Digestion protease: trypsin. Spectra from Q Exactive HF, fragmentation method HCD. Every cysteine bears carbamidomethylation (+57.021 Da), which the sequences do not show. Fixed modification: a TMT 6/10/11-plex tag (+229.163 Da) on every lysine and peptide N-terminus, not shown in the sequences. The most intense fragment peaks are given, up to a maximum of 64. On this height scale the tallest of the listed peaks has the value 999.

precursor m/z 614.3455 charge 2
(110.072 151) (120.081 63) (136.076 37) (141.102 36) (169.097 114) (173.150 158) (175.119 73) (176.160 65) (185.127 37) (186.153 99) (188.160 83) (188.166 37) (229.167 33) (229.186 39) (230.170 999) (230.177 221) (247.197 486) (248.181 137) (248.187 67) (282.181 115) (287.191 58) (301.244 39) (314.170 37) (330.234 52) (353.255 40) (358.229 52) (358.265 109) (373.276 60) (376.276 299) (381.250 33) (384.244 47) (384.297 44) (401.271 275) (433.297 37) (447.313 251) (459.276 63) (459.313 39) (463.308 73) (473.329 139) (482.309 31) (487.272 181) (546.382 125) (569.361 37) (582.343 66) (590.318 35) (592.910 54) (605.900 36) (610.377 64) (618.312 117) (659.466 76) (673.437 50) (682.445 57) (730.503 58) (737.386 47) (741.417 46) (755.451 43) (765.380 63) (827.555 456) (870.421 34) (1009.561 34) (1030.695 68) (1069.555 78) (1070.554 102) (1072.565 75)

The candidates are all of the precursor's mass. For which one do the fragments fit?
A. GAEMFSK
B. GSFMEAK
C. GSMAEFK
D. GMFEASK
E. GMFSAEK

A, namely GAEMFSK.

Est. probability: 99%
Annotated peaks:
120.081: Imm-F
230.170: cleaved tag
287.191: b1+
330.234: a2+
358.229: b2+
358.265: y1-H2O+
376.276: y1+
459.276: a3+
463.308: y2+
487.272: b3+
590.318: a4+
610.377: y3+
618.312: b4+
737.386: a5+
741.417: y4+
765.380: b5+